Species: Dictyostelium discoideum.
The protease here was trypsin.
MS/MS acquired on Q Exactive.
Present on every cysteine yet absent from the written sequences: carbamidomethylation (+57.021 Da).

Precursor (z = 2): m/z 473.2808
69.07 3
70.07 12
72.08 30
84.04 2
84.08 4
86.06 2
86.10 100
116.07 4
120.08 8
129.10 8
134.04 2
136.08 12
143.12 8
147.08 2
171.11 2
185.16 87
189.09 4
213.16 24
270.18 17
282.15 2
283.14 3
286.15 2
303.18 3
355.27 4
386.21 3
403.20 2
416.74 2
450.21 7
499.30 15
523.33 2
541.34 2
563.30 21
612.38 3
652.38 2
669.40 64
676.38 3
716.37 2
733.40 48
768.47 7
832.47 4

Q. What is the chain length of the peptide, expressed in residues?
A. It contains 8 residues.

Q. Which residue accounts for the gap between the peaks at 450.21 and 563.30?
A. With a residue mass of 113.08, leucine or isoleucine (L/I) matches the gap of 113.09.

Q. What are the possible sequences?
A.
1. IVGILM[Oxidation]RQ | secure, 99%

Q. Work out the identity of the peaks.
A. Imm-V at 72.08; Imm-Q-17 at 84.04; Imm-L/I at 86.10; int GI-28 at 143.12; y1 at 147.08; int GI at 171.11; a2 at 185.16; b2 at 213.16; b3 at 270.18; y4^2 at 282.15; y2 at 303.18; y3-64 at 386.21; y7^2 at 416.74; y3 at 450.21; y4-64 at 499.30; y4 at 563.30; y5-64 at 612.38; y6-64 at 669.40; y5 at 676.38; y6-17 at 716.37; y6 at 733.40; y7-64 at 768.47; y7 at 832.47

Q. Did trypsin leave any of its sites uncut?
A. 1 found, after R7.

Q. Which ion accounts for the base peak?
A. m/z 86.10: Imm-L/I, the immonium ion of leucine or isoleucine.

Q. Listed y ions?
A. y1, y2, y3, y4, y5, y6 and y7.